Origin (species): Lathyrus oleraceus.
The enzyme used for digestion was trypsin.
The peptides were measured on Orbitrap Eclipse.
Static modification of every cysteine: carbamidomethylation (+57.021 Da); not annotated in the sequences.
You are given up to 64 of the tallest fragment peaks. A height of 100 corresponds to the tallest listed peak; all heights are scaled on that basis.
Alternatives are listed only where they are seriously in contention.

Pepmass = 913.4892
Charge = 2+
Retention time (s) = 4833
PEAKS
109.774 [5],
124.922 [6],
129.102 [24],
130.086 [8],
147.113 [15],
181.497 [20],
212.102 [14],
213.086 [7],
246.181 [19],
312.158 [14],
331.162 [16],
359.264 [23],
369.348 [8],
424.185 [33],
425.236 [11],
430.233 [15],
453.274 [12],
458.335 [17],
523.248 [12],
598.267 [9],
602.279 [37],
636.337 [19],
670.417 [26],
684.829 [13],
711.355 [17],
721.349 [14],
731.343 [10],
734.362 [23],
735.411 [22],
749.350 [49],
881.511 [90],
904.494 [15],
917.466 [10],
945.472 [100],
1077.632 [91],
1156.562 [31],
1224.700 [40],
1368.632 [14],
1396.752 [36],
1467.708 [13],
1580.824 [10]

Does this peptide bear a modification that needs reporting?
No, none to report.

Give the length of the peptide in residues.
Number of residues: 17.

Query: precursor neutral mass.
1824.964 Da, calculated as (m/z − 1.00728) × 2.

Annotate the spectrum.
- y1+ +K, 147.113
- y2+ +V, 246.181
- y3+ +L, 359.264
- y4+ +V, 458.335
- y6+ +PD, 670.417
- y8+ +PN, 881.511
- y10+ +PV, 1077.632
- y11+ +F, 1224.700
- y13+ +GD, 1396.752
- b3+ +KSD, 331.162
- b4+ +V, 430.233
- b6+ +GD, 602.279
- b7+ +F, 749.350
- b9+ +PV, 945.472
- b11+ +PN, 1156.562
- b13+ +PD, 1368.632
- b13++, 684.829
- b14+ +V, 1467.708
- b14++, 734.362
- y1-H2O+, 129.102
- y1-NH3+, 130.086
- b7-H2O+, 731.343
- a7+, 721.349
- precursor-H2O++, 904.494
- int. PN, 212.102
- int. PD, 213.086
- int. PDV, 312.158
- int. PNPD, 424.185
- int. PNPDV, 523.248
- int. PNPDVL, 636.337

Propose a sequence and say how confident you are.
KSDVGDFPVPNPDVLVK, probability 0.99

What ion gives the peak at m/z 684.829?
At m/z 684.829: b13++, corresponding to the first 13 residues (KSDVGDFPVPNPD), charge 2+.

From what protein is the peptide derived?
Violaxanthin de-epoxidase (KIW84_030223, A0A9D4XP18, Pisum sativum), residues 199 to 215.

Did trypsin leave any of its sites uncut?
missed=1; after K1.